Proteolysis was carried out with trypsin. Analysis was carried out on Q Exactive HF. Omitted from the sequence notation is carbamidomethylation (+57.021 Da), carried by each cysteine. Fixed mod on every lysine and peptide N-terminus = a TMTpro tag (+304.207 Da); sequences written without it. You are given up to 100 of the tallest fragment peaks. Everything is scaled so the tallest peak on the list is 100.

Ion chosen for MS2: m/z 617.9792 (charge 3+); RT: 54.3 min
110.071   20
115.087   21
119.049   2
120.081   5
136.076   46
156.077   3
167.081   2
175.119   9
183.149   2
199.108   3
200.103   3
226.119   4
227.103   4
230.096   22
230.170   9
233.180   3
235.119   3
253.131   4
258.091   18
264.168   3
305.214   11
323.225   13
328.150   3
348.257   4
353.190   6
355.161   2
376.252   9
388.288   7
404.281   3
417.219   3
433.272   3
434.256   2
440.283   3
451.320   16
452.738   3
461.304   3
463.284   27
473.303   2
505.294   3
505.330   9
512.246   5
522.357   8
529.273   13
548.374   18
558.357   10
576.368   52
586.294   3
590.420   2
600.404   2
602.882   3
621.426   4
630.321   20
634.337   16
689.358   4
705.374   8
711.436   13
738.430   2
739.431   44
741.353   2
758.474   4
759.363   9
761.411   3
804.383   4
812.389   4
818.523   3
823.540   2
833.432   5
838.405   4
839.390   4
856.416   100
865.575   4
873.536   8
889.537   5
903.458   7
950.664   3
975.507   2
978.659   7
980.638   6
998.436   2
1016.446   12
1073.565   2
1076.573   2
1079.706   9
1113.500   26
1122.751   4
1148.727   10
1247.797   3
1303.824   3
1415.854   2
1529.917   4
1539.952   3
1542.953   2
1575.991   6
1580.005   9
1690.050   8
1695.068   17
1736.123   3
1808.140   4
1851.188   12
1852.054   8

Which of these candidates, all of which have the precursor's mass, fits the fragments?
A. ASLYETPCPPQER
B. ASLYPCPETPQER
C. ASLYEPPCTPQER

Choose B, ASLYPCPETPQER.

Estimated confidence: 99%
Peak annotations: 136.076 = Imm-Y, 175.119 = y1, 199.108 = int(TP), 226.119 = int(PQ), 227.103 = int(PE), 230.096 = int(PC-CO), 258.091 = int(PC), 305.214 = tag ion, 328.150 = int(PET), 348.257 = a1, 355.161 = int(PQE), 376.252 = b1, 463.284 = b2, 512.246 = y4-NH3, 529.273 = y4, 548.374 = a3, 558.357 = b3-H2O, 576.368 = b3, 630.321 = y5, 711.436 = a4, 739.431 = b4, 741.353 = y6-H2O, 759.363 = y6, 838.405 = y7-H2O, 839.390 = y7-NH3, 856.416 = y7, 998.436 = y8-H2O, 1016.446 = y8, 1113.500 = y9